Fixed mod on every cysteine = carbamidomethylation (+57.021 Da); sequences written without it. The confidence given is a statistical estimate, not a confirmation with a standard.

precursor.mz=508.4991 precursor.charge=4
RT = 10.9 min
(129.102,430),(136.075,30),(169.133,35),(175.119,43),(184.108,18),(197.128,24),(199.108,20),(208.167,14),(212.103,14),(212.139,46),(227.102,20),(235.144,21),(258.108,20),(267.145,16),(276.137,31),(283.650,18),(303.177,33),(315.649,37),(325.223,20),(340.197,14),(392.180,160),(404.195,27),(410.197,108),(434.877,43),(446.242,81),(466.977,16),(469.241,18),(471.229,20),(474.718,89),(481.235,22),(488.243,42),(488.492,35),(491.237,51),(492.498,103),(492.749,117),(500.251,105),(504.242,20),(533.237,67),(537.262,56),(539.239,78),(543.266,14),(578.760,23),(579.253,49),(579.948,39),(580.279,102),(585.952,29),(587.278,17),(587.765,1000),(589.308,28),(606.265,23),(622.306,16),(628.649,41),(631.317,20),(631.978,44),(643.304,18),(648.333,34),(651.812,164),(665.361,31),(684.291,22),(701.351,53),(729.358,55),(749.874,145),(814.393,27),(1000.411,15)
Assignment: M(+15.99)KQEPVKPEEGRDMANR (very high, 99%)
PTMs: oxidation on M1 | Calculated mass: 2029.9673 Da | Precursor error: -0.0 ppm | Explained intensity: 72% | Species: Homo sapiens | Observed mass: 2029.967 Da
Matched peaks: 587.765 is y10(2+) | 651.812 is y11(2+) | 392.180 is y10(3+) | 749.874 is y13(2+) | 492.749 is p-CH4SO(4+) isotope | 410.197 is y7(2+) | 500.251 is y13(3+) | 492.498 is p-CH4SO(4+) | 474.718 is y8(2+) | 539.239 is y9(2+) | 533.237 is b4 | 729.358 is b6 | 701.351 is y12(2+) | 491.237 is y4 | 579.253 is y10-NH3(2+) | 212.139 is b2-CH4SO | 434.877 is y11(3+) | 175.119 is y1 | 628.649 is y16(3+) | 315.649 is b5(2+) | 169.133 is internal PV-CO | 665.361 is b6-CH4SO | 276.137 is b2 | 585.952 is y15(3+) | 814.393 is y14(2+) | 404.195 is b3 | 197.128 is internal PV | 606.265 is y5 | 578.760 is y10-H2O(2+) | 684.291 is internal PEEGRD | 227.102 is internal EP | 258.108 is internal QE | 199.108 is internal EP-CO | 504.242 is p-NH3(4+) | 325.223 is internal PVK | 469.241 is b8-NH3(2+) | 643.304 is y11-NH3(2+) | 340.197 is b3-CH4SO | 543.266 is y14(3+)

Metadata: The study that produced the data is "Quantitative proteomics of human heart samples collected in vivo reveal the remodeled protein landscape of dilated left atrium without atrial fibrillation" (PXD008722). The origin of the sample is Homo sapiens. Experimental condition: material: right atrium biopsy; clinical group: mitral valve regurgitation; fraction: 1. The digestion used trypsin. Spectra from Q Exactive, fragmentation method HCD.